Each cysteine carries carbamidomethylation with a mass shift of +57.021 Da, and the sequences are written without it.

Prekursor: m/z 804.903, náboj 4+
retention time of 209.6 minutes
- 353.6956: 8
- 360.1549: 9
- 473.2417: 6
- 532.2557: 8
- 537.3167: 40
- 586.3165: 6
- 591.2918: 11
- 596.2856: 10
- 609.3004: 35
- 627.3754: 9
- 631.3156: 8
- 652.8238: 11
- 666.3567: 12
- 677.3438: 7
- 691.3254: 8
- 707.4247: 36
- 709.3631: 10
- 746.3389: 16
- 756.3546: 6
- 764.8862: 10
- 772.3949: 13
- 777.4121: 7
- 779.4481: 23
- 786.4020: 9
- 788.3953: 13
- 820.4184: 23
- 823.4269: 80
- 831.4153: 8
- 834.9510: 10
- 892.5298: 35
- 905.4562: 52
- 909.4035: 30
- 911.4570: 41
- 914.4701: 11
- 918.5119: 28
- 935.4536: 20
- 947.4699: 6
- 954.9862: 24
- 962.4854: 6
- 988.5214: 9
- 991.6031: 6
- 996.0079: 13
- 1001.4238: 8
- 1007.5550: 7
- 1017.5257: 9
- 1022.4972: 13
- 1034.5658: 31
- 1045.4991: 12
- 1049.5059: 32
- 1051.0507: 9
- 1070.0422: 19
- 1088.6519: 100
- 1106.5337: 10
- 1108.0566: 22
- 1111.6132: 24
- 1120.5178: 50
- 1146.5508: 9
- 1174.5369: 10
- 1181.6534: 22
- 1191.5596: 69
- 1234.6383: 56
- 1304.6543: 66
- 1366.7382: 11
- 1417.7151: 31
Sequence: ETHLQPVLCTEVYTQLLAANDSTAREEK
Match probability: 90%
Modifications: only the fixed ones | Monoisotopic mass: 3215.5769 Da | Matched intensity: 39% | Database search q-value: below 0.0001 | Observed mass: 3215.583 Da
Peak identities: {"473.2417": "y13^3", "591.2918": "b5-H2O", "596.2856": "y11^2", "609.3004": "b5", "652.8238": "y12^2", "709.3631": "y13^2", "764.8862": "y14-NH3^2", "788.3953": "b7-NH3", "820.4184": "y7", "905.4562": "y16^2", "918.5119": "b8", "935.4536": "y8", "954.9862": "y17^2", "1049.5059": "y9", "1070.0422": "y19^2", "1120.5178": "y10", "1174.5369": "y11-NH3", "1191.5596": "y11", "1304.6543": "y12", "1417.7151": "y13"}

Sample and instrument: Species in the dataset: Homo sapiens and Toxoplasma gondii RH. Sample details: strain: RH AP2XII-1 mAID / AP2XI-2 mAID; material: infected human foreskin fibroblast cells; genotype: AP2XII-1 and AP2XI-2 conditional double knockdown (auxin-inducible degron); treatment: indole-3-acetic acid (AP2 depletion); time: 48 h; medium: DMEM with 10% fetal bovine serum. The protease used was trypsin. Mass spectrometer: Q Exactive HF.